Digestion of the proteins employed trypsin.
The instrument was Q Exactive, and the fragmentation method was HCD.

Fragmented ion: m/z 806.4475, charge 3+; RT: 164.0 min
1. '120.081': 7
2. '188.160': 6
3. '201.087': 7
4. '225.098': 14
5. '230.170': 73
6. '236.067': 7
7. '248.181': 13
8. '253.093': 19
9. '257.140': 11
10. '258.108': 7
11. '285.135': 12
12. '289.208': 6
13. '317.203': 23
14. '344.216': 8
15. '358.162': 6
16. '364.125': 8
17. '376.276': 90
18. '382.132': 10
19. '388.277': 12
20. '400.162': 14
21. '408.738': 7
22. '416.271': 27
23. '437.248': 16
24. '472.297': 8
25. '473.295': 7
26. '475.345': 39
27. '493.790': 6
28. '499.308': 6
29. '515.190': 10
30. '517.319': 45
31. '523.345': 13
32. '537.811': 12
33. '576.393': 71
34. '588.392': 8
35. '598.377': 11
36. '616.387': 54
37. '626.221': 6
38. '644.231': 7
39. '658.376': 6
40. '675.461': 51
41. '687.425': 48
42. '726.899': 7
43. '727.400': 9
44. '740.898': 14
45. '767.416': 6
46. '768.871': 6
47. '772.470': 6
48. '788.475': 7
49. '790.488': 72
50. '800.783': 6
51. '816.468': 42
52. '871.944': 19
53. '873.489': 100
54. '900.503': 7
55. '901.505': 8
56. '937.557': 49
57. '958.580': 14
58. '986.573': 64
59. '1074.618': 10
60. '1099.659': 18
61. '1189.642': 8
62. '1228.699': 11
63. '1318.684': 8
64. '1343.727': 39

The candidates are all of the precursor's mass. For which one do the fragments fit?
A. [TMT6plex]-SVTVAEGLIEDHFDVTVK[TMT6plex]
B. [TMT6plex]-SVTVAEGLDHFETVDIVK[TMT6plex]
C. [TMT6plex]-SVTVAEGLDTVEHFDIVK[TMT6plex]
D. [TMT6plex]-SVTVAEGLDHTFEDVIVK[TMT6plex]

A fits best.

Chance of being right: 99%
Matched peaks: [(376.28, "y1"), (475.35, "y2"), (576.39, "y3"), (675.46, "y4"), (790.49, "y5"), (937.56, "y6"), (1074.62, "y7"), (537.81, "y7 2+"), (1189.64, "y8"), (1318.68, "y9"), (317.20, "b1"), (416.27, "b2"), (517.32, "b3"), (616.39, "b4"), (687.43, "b5"), (816.47, "b6"), (873.49, "b7"), (986.57, "b8"), (1099.66, "b9"), (1228.70, "b10"), (1343.73, "b11"), (740.90, "b12 2+"), (871.94, "b14 2+"), (499.31, "b3-H2O"), (598.38, "b4-H2O"), (289.21, "a1"), (388.28, "a2"), (588.39, "a4"), (788.48, "a6"), (958.58, "a8"), (201.09, "internal AE"), (225.10, "internal DH-CO"), (253.09, "internal DH"), (257.14, "internal HF-CO"), (258.11, "internal AEG"), (285.14, "internal HF"), (358.16, "internal IED"), (400.16, "internal DHF"), (515.19, "internal DHFD"), (120.08, "imm. F"), (230.17, "cleaved tag")]